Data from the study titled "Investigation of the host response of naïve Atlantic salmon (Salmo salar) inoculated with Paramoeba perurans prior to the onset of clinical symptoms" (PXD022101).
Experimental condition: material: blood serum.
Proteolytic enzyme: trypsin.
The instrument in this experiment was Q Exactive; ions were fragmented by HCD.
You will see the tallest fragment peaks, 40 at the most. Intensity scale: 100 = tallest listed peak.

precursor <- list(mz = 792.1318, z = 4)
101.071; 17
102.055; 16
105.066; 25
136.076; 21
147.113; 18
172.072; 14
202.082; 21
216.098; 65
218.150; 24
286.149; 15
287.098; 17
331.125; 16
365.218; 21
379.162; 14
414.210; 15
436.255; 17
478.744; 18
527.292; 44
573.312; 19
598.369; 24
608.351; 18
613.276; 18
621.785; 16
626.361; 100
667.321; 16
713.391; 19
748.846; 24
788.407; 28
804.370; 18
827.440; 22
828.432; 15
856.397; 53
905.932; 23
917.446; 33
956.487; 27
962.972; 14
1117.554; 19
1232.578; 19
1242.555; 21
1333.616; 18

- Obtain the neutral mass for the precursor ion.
  3164.498 Da, from (m/z − 1.00728) × 4.

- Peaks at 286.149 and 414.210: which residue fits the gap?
  Peak-to-peak difference 128.061; matches glutamine (Q), residue mass 128.059.

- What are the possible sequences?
    ERQLVSNENGDLVSQYTDSLESQHAFAK (prob. 99%)

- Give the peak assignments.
  imm. Q: 101.071
a_1: 102.055
imm. Y: 136.076
y_1: 147.113
internal NG: 172.072
internal SN: 202.082
internal SQ: 216.098
y_2: 218.150
b_2: 286.149
internal NGD: 287.098
internal SNE: 331.125
y_3: 365.218
internal SQY: 379.162
b_3: 414.210
y_4: 436.255
b_8(2+): 478.744
b_4: 527.292
y_5: 573.312
a_5: 598.369
b_5-H2O: 608.351
b_11-NH3(2+): 613.276
b_11(2+): 621.785
b_5: 626.361
y_12(2+): 667.321
b_6: 713.391
y_13(2+): 748.846
y_7: 788.407
y_14-NH3(2+): 804.370
b_7: 827.440
y_15(2+): 856.397
y_16(2+): 905.932
y_8: 917.446
b_8: 956.487
y_10: 1117.554
y_11: 1232.578
b_11: 1242.555
y_12: 1333.616

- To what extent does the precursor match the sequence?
  The calculated m/z equals 792.1325; accordingly, the error equals -0.9 ppm.

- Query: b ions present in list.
  b2, b3, b4, b5, b6, b7, b8 and b11.

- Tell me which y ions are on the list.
  y1, y2, y3, y4, y5, y7, y8, y10, y11, y12, y13, y15 and y16.

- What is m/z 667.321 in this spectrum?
  Identity of m/z 667.321: y_12(2+) - the last 12 residues (TDSLESQHAFAK), charge 2+.